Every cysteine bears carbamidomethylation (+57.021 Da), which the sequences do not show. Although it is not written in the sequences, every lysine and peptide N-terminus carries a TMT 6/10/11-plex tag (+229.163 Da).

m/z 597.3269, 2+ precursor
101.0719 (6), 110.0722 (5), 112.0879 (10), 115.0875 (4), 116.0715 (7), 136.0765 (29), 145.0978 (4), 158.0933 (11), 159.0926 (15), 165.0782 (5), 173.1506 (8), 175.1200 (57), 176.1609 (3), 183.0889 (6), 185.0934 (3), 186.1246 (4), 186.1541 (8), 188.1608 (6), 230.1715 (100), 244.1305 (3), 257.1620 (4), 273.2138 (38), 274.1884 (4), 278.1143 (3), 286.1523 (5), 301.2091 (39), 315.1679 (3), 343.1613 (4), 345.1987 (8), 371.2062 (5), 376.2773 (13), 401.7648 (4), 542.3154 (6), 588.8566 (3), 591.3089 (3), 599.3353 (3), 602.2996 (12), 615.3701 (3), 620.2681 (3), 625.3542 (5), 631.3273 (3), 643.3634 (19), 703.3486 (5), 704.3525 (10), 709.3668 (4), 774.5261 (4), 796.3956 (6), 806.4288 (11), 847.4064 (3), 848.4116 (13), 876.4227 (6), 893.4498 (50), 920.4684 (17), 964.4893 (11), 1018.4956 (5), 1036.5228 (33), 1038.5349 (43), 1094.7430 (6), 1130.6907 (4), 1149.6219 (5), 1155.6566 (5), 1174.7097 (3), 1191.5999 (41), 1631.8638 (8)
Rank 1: APSGTYNVR
How sure: 0.99
Modified residues: only the fixed ones
Molecular formula: C49[13C]4H85N14[15N]O16
Calculated mass: 1192.6403 Da
Precursor mass error: -0.9 ppm
Intensity explained: 56%
Order not shown by the fragments: none
Assigned peaks: 112.09 is imm R-NH3, 136.08 is imm Y, 158.09 is y(1)-NH3, 175.12 is y(1), 185.09 is internal PS, 230.17 is whole tag, 257.16 is y(2)-NH3, 273.21 is a(1), 274.19 is y(2), 278.11 is internal YN, 301.21 is b(1), 343.16 is internal PSGT, 371.21 is y(3)-NH3, 542.32 is b(4), 615.37 is a(5), 620.27 is internal PSGTYN, 625.35 is b(5)-H2O, 643.36 is b(5), 709.37 is y(6), 796.40 is y(7), 806.43 is b(6), 876.42 is y(8)-NH3, 893.45 is y(8), 920.47 is b(7)

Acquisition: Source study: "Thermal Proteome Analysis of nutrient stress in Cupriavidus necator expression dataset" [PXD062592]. Sample from Cupriavidus necator H16. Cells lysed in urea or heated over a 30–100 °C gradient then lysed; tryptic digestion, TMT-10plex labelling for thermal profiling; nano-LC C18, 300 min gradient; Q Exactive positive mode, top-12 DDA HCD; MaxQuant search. Enzyme used for proteolysis: trypsin. For these measurements the instrument was Q Exactive. Charge deconvolution was applied to those fragments whose charge was readable.